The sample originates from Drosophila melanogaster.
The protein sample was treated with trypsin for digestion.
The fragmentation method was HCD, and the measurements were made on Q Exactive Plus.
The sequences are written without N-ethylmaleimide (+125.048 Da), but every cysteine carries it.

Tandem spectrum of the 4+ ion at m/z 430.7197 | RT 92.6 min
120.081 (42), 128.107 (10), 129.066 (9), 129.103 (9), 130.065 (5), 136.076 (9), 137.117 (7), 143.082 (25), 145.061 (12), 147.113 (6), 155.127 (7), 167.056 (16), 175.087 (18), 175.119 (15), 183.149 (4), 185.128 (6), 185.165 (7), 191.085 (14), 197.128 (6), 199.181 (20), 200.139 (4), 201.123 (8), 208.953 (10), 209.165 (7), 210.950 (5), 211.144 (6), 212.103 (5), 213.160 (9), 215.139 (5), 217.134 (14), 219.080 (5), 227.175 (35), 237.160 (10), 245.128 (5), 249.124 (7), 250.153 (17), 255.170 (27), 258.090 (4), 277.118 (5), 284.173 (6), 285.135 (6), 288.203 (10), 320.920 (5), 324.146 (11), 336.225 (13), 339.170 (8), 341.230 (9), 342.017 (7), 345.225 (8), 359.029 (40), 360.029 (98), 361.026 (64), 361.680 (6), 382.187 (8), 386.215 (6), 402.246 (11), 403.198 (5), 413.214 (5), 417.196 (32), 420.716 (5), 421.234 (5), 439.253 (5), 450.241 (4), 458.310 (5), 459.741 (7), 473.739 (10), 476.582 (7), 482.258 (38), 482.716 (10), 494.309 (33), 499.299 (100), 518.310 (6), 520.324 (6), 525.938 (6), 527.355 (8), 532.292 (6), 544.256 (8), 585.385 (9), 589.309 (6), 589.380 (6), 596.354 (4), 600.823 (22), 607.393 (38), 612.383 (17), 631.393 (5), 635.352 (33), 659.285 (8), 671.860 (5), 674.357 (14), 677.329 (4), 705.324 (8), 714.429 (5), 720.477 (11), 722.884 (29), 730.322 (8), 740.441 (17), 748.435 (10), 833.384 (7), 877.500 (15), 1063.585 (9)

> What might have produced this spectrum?
* GSMPFHWHQLPNLR - 99%

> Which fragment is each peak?
y1 +R at 175.119 | y2 +L at 288.203 | y3 +N at 402.246 | y4 +P at 499.299 | y4²⁺ at 250.153 | y5 +L at 612.383 | y6 +Q at 740.441 | y7 +H at 877.500 | y7²⁺ at 439.253 | y8 +W at 1063.585 | y8²⁺ at 532.292 | y9²⁺ +H at 600.823 | y10²⁺ +F at 674.357 | y11²⁺ +P at 722.884 | y11³⁺ at 482.258 | y12³⁺ +M at 525.938 | b2 +GS at 145.061 | b3-H2O at 258.090 | int PFH at 382.187 | int PFHWH at 705.324 | int PFHWHQ at 833.384 | imm(F) at 120.081

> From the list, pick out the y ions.
y1, y2, y3, y4, y5, y6, y7, y8, y9, y10, y11 and y12.

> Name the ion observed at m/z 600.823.
The signal at m/z 600.823 is annotated y9²⁺: the last 9 residues (HWHQLPNLR), charge 2+.

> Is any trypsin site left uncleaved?
There are none.

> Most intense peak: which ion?
m/z 499.299, ion y4, the last 4 residues (PNLR), charge 1+.